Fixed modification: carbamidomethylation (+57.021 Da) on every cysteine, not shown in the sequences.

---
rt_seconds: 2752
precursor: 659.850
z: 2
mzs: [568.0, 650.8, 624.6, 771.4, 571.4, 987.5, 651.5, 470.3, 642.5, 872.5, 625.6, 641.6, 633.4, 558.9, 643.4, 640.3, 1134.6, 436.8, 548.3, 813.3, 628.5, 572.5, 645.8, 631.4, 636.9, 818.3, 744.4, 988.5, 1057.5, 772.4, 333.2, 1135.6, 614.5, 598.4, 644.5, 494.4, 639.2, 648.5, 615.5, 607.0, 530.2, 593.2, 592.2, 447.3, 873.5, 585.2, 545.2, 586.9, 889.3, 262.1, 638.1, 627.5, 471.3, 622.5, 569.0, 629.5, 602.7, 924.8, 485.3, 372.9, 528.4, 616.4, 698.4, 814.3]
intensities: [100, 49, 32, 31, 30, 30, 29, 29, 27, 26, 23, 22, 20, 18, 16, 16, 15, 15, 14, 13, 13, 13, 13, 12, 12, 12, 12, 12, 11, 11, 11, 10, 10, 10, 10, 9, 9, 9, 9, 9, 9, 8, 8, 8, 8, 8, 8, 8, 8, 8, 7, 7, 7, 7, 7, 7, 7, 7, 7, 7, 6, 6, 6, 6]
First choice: ALFDTLSTHASR (confidence 0.99)
Mods: none
Molecular formula: C57H91N17O19
Theoretical neutral mass: 1317.6677 Da
Bonds covered: 9 of 11
Measured neutral mass: 1317.685 Da
Peaks accounted for: 568.0 = y10^2, 650.8 = prec-H2O^2, 624.6 = y11^2, 771.4 = y7, 571.4 = y5, 987.5 = y9, 470.3 = y4, 872.5 = y8, 640.3 = y6-H2O, 1134.6 = y10, 436.8 = y8^2, 548.3 = b5, 572.5 = y5+i, 988.5 = y9+i, 1057.5 = b10, 772.4 = y7+i, 333.2 = y3, 1135.6 = y10+i, 494.4 = y9^2, 530.2 = b5-H2O, 447.3 = b4, 873.5 = y8+i, 262.1 = y2, 471.3 = y4+i

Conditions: The sample: organism: Azotobacter chroococcum; strain: NCIMB 8003; material: cells. The sample was digested using trypsin. MS/MS on Orbitrap Fusion, fragmentation by CID. Expect fragment mass errors of up to 0.5 m/z.